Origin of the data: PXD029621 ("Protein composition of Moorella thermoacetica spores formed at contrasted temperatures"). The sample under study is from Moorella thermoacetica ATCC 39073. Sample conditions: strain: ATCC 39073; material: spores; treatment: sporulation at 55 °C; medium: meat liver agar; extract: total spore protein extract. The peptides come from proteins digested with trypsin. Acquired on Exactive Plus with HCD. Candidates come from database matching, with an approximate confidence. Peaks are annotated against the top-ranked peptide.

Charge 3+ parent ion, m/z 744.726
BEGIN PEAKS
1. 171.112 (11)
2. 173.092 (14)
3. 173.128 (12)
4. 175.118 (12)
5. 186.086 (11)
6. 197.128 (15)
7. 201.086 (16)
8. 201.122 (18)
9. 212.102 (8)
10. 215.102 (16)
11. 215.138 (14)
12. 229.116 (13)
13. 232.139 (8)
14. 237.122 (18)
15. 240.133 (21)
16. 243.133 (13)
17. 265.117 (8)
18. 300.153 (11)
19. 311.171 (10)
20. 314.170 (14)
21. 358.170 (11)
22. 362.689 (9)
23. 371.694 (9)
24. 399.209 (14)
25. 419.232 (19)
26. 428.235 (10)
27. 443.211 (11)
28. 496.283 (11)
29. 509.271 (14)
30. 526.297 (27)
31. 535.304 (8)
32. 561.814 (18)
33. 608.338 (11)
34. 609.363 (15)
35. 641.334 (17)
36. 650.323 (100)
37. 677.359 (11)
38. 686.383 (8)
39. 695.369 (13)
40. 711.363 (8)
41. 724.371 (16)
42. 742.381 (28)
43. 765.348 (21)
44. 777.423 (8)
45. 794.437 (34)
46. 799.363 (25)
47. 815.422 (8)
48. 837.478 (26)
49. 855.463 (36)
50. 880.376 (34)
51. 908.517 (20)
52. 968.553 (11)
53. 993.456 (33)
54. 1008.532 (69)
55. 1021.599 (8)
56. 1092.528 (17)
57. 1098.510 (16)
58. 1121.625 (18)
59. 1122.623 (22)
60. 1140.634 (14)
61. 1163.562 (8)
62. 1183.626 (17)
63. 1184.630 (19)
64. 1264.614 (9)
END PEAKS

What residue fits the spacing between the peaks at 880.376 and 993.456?
Gap: 113.080 | Match: leucine or isoleucine (L/I) | Residue mass: 113.084

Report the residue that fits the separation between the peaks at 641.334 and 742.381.
gap=101.047; residue=threonine (T); residue mass=101.048

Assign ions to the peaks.
y1 +R = 175.118, y2 +G = 232.139, y6 = 650.323, y7 +D = 765.348, y8 +D = 880.376, y9 +L = 993.456, y10 +V = 1092.528, y11 +A = 1163.562, y12 +T = 1264.614, b6 = 641.334, b7 +T = 742.381, b7^2 = 371.694, b8 +I = 855.463, b8^2 = 428.235, b9 +L = 968.553, b10^2 +T = 535.304, b11 +A = 1140.634, b7-H2O = 724.371, b7-H2O^2 = 362.689, b8-H2O^2 = 419.232, b10-H2O^2 = 526.297, b11-H2O = 1122.623, b11-H2O^2 = 561.814, internal AV = 171.112, internal TA = 173.092, internal VT-CO = 173.128, internal TI-H2O = 197.128, internal VT = 201.122, internal TI = 215.138, internal LD = 229.116, internal VLDD = 443.211

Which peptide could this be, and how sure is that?
DRQAAVTILTAVLDDPTGYGR
How sure: near certain

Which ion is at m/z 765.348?
What appears at m/z 765.348 is y7, namely the last 7 residues (DPTGYGR), charge 1+.